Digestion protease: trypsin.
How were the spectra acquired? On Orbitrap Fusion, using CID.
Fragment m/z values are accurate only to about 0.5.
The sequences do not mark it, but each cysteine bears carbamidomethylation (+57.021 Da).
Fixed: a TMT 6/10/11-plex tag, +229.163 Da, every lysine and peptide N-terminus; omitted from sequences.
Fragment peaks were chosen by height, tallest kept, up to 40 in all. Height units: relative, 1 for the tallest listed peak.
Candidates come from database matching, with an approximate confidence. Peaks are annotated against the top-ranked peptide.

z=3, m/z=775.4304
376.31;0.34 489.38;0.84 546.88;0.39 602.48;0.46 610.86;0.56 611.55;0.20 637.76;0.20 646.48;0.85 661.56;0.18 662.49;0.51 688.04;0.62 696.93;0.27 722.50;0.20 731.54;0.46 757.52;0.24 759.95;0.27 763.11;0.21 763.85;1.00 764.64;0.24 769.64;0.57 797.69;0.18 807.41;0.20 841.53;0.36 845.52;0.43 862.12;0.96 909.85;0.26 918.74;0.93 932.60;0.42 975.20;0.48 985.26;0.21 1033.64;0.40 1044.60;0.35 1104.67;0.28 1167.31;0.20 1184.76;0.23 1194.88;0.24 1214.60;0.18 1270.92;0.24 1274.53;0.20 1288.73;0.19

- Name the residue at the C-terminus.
  It is lysine (K).

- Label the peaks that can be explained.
  862.12 b13 2+, 918.74 b14 2+, 646.48 b9 2+, 489.38 y2, 688.04 b10-H2O 2+, 769.64 prec-H2O 3+, 610.86 b8 2+, 975.20 b15 2+, 731.54 y4, 602.48 y3, 845.52 y5, 932.60 y6, 1033.64 y7, 546.88 b7 2+, 841.53 b5, 376.31 y1, 1104.67 y8, 696.93 b10 2+, 807.41 y12-NH3 2+ or y12-H2O 2+, 797.69 b12 2+

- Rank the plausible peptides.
  GFLFFHNQATSNEIIK
Reliability: 0.99

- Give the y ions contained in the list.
  y1, y2, y3, y4, y5, y6, y7 and y8.